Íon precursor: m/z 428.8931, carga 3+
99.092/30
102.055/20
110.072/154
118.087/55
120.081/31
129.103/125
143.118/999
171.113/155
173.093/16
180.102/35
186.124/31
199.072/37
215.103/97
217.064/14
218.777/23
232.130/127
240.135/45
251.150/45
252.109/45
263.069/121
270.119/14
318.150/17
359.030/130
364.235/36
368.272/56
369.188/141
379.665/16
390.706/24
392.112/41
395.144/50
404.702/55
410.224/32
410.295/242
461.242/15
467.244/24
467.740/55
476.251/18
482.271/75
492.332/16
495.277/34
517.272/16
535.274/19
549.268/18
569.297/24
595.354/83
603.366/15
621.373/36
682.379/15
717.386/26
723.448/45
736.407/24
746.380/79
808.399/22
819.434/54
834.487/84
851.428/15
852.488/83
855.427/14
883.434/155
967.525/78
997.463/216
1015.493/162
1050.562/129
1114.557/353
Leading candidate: GLM(+15.99)DEKLLHNV (almost certain, 99%)
PTMs: oxidation on M3
Precursor error: +2.4 ppm
Explained intensity: 60%
Bond coverage: 9 of 10
Neutral mass: 1283.657 Da
Ion assignments:
99.092/30 none
102.055/20 Imm-E
110.072/154 Imm-H
118.087/55 y1
120.081/31 none
129.103/125 none
143.118/999 a2
171.113/155 b2
173.093/16 none
180.102/35 none
186.124/31 none
199.072/37 none
215.103/97 y2-17
217.064/14 none
218.777/23 none
232.130/127 y2
240.135/45 none
251.150/45 int(LH)
252.109/45 int(HN)
263.069/121 int(M(+15.99)D)
270.119/14 none
318.150/17 b3
359.030/130 none
364.235/36 int(LLH)
368.272/56 none
369.188/141 y3
379.665/16 none
390.706/24 none
392.112/41 int(M(+15.99)DE)
395.144/50 none
404.702/55 none
410.224/32 none
410.295/242 none
461.242/15 none
467.244/24 none
467.740/55 none
476.251/18 none
482.271/75 y4
492.332/16 int(KLLH)
495.277/34 none
517.272/16 none
535.274/19 none
549.268/18 y9-17^2
569.297/24 none
595.354/83 y5
603.366/15 none
621.373/36 none
682.379/15 none
717.386/26 none
723.448/45 y6
736.407/24 none
746.380/79 none
808.399/22 none
819.434/54 none
834.487/84 y7-18
851.428/15 none
852.488/83 y7
855.427/14 none
883.434/155 none
967.525/78 y8
997.463/216 none
1015.493/162 none
1050.562/129 y9-64
1114.557/353 y9

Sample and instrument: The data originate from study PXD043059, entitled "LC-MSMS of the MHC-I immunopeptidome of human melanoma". This sample is of Homo sapiens origin. The sample: extract: MHC class I immunoprecipitated peptides. Sample preparation did not include digestion with a protease. Measurements were performed with orbitrap as the instrument.